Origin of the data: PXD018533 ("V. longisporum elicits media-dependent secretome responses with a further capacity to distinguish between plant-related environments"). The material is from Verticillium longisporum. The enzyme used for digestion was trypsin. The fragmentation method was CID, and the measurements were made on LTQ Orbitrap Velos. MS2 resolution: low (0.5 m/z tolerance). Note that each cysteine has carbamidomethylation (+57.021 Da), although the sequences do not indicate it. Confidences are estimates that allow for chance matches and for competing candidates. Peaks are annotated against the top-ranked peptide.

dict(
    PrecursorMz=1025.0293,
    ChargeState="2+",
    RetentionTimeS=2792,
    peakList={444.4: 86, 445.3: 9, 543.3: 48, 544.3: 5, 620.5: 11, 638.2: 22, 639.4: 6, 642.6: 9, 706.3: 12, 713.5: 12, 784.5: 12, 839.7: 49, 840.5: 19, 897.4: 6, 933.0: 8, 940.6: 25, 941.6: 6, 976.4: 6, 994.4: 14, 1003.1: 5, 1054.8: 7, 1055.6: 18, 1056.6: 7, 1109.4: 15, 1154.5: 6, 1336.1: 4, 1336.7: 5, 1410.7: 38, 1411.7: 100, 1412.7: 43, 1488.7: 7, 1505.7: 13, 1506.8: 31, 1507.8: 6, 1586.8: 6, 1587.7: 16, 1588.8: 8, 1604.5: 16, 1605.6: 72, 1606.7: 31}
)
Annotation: y4 at 444.4; y5 at 543.3; y6 at 642.6; y7 at 713.5; y8 at 784.5; y10 at 940.6; y11 at 1055.6; y12 at 1154.5; y14 at 1411.7; y14++ at 706.3; y17++ at 839.7; y18++ at 897.4; y19++ at 933.0; b7 at 638.2; b10 at 994.4; b11 at 1109.4; b14 at 1336.7; b16 at 1506.8; b17 at 1605.6; b7-H2O at 620.5; b10-H2O at 976.4; b16-H2O at 1488.7; b17-H2O at 1587.7; y4 isotope at 445.3; y5 isotope at 544.3; b7 isotope at 639.4; y10 isotope at 941.6; y11 isotope at 1056.6; y14 isotope at 1412.7; b17 isotope at 1606.7
Assignment: LAADGPIPCVN[Deamidated]GVAAVVPGDR (confidence 99%)
PTMs: deamidation on N11 | Precursor error: +3.9 ppm | Intensity explained: 85% | Backbone bonds with an ion: 12 of 20 | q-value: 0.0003 | Order not shown by the fragments: L1-A2, G5-I7, P8-C9, G12-V13, P18-R21